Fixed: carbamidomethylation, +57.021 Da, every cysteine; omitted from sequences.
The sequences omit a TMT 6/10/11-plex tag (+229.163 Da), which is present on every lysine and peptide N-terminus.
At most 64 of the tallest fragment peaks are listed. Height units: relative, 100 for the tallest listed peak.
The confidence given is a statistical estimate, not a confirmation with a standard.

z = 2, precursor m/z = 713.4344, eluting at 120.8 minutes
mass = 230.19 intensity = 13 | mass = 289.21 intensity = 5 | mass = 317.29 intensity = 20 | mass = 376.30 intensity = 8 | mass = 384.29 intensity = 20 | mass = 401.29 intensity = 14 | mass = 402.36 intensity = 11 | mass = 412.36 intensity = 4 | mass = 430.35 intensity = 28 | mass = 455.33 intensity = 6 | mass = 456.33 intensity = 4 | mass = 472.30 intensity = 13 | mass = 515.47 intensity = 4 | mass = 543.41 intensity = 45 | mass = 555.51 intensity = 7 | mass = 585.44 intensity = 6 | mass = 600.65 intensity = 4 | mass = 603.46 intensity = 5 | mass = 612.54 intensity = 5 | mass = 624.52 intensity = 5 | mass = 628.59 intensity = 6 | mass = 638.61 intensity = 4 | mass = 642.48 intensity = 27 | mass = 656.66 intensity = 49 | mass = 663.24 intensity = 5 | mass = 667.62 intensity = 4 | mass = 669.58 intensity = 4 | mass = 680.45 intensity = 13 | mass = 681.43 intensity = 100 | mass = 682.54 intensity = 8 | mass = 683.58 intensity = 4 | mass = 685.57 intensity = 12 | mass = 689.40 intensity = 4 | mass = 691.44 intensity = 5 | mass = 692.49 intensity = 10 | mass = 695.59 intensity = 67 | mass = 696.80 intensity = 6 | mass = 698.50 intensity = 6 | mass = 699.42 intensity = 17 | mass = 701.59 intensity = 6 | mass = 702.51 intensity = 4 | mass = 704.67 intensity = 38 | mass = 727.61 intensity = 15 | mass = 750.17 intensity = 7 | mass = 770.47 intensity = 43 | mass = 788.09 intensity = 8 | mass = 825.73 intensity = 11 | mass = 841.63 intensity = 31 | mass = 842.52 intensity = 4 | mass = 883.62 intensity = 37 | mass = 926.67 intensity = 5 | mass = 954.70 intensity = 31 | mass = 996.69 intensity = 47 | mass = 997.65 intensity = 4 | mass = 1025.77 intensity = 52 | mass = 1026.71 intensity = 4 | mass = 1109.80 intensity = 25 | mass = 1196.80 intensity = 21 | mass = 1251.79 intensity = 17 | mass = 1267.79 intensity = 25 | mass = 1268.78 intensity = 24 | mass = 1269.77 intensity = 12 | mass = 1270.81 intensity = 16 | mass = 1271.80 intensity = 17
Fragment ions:
401.29,y3
472.30,y4
585.44,y5
699.42,y6
770.47,y7
883.62,y8
996.69,y9
1109.80,y10
555.51,y10 2+
317.29,b1
430.35,b2
543.41,b3
656.66,b4
727.61,b5
841.63,b6
954.70,b7
1025.77,b8
1251.79,b10
384.29,y3-NH3
455.33,y4-NH3
412.36,b2-H2O
638.61,b4-H2O
289.21,a1
515.47,a3
628.59,a4
926.67,a7
704.67,prec-H2O 2+
842.52,b6 M+1
997.65,y9 M+1
1026.71,b8 M+1
Best candidate: SILIANIAPER
Chance of being right: 99%
Formula: C61[13C]4H113N16[15N]O18 | Intensity explained: 56% | Bond coverage: 9 of 10 | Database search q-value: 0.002 | Taxon: Homo sapiens | Observed mass: 1424.854 Da | Residues the ladder does not order: P9-E10

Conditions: Biological source: Homo sapiens. Proteins were cut into peptides with trypsin. Fragmentation was carried out by CID, with Orbitrap Fusion Lumos as the instrument. Low-resolution MS/MS; allow 0.5 m/z on fragment masses.